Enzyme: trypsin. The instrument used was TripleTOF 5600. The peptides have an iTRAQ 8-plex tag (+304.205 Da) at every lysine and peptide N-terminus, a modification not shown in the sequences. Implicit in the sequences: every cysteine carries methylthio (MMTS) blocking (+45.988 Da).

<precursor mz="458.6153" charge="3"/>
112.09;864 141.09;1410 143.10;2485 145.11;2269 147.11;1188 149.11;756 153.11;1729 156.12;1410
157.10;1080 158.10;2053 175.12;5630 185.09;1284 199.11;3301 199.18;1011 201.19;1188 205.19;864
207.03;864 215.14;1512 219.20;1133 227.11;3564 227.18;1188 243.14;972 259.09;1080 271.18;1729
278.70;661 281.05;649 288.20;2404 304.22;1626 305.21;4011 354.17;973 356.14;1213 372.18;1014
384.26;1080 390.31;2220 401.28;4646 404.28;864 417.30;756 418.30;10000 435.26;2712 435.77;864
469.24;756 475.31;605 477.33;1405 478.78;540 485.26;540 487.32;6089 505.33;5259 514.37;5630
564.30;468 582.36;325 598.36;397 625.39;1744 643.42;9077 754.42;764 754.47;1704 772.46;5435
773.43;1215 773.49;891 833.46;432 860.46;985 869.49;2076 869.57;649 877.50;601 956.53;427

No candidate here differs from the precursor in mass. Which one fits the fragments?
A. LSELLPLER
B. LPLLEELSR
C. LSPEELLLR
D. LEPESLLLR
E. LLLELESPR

The answer is C. The matched b and y ions number 7 for A, 4 for B, 13 for C, 9 for D and 4 for E.

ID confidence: confident, 99%
Matched peaks:
418.30 b1
643.42 y5
487.32 b2-H2O
175.12 y1
514.37 y4
772.46 y6
505.33 b2
401.28 y3
305.21 intact tag
435.26 y7++
288.20 y2
869.49 y7
158.10 y1-NH3
625.39 y5-H2O
271.18 y2-NH3
477.33 a2
185.09 int. SP
356.14 int. PEE
259.09 int. EE
384.26 y3-NH3
372.18 int. EEL
860.46 b5
112.09 imm R-NH3
478.78 y8++
485.26 int. EELL
956.53 y8